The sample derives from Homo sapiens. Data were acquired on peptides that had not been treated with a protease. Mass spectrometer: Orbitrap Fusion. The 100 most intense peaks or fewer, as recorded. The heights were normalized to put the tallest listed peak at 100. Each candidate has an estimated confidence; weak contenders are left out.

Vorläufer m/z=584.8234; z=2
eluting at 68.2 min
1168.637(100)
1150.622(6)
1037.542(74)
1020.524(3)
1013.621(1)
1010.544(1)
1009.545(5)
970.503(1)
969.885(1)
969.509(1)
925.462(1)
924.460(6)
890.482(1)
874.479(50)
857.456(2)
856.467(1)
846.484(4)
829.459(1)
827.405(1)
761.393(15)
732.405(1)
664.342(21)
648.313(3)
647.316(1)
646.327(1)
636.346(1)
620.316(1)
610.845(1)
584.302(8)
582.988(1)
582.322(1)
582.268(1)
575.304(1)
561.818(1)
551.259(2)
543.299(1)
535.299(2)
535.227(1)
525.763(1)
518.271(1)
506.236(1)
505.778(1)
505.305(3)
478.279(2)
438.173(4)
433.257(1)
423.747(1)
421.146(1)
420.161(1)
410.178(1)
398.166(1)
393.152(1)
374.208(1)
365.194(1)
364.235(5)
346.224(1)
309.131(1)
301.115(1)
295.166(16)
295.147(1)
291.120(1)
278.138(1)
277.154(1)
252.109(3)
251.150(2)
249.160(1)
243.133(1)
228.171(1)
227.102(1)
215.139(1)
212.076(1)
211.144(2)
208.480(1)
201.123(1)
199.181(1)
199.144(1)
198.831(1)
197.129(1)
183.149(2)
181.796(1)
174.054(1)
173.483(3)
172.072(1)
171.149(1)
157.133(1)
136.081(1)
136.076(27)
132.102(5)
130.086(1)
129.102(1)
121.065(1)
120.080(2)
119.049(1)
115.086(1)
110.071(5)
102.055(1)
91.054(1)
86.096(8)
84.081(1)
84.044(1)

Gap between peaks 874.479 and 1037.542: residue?
With a residue mass of 163.063, tyrosine (Y) matches the gap of 163.063.

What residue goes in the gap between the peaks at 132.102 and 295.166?
The observed gap, 163.064, agrees with the residue mass of tyrosine (Y), 163.063.

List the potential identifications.
1. LLHNGEPLYI (prob. 0.99)

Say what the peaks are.
1168.637: parent | 1037.542: b9 | 874.479: b8 | 136.076: immonium Y | 664.342: b6 | 295.166: y2 | 761.393: b7 | 86.096: immonium L/I | 924.460: y8-18 | 110.071: immonium H | 364.235: b3 | 132.102: y1 | 1009.545: a9 | 846.484: a8 | 438.173: internal-HNGE | 1020.524: b9-17 | 505.305: y4 | 252.109: internal-HN | 857.456: b8-17 | 183.149: internal-PL-28 | 211.144: internal-PL | 251.150: internal-LH | 535.299: b5 | 478.279: b4 | 636.346: a6 | 856.467: b8-18 | 647.316: b6-17 | 646.327: b6-18 | 199.181: a2 | 346.224: b3-18 | 309.131: internal-HNG | 374.208: internal-PLY | 365.194: internal-LHN | 277.154: y2-18 | 398.166: internal-NGEP | 301.115: internal-NGE | 518.271: b5-17 | 227.102: internal-EP | 102.055: immonium E | 172.072: internal-NG | 84.044: immonium E-18 | 925.462: y8-18 iso1 | 1010.544: a9 iso1

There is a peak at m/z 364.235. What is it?
That peak, m/z 364.235, is b3: the first 3 residues (LLH), charge 1+.

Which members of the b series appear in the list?
b3, b4, b5, b6, b7, b8 and b9.

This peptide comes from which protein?
Rab3 GTPase-activating protein catalytic subunit (RAB3GAP1, Q15042), residues 628 to 637.

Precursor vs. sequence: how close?
With a calculated m/z of 584.8217, the error comes to +2.9 ppm.